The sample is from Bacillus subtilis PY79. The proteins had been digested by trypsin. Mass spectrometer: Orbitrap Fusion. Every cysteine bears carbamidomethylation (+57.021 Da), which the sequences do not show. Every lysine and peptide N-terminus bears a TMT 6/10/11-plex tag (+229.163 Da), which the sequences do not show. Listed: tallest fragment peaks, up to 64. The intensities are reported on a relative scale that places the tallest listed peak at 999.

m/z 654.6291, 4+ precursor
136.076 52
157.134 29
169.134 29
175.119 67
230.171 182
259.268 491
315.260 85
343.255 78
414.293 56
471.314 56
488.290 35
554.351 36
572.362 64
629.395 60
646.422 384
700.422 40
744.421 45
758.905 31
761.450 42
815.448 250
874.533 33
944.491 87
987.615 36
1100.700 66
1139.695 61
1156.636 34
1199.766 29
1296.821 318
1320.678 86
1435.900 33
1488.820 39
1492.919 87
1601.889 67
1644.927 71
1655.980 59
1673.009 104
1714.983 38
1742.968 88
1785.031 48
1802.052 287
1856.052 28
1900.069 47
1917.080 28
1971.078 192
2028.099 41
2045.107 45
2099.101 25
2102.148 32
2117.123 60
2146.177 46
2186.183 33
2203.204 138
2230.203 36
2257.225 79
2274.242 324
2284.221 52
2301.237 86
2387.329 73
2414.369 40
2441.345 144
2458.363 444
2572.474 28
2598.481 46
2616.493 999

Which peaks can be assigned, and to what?
Y immonium (136.08); y1 (175.12); cleaved tag (230.17); a1 (315.26); b1 (343.26); b2 (414.29); b3 (471.31); b4-H2O (554.35); b4 (572.36); y3-NH3 (629.40); y3 (646.42); b5 (700.42); b12++ (758.91); b6 (815.45); b7 (944.49); b10 (1320.68); a14 (1714.98); b14 (1742.97); b15 (1856.05)

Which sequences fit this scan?
LAGTQDEYGRPVLLLNNKR, firm

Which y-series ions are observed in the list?
y1 and y3.

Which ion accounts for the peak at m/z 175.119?
m/z 175.119 = y1; the last residue (R), charge 1+.

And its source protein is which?
Laccase (cotA, P07788), residues 374 to 392.

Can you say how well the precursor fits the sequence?
The calculated value is m/z 654.6313, and the resulting error is -3.3 ppm.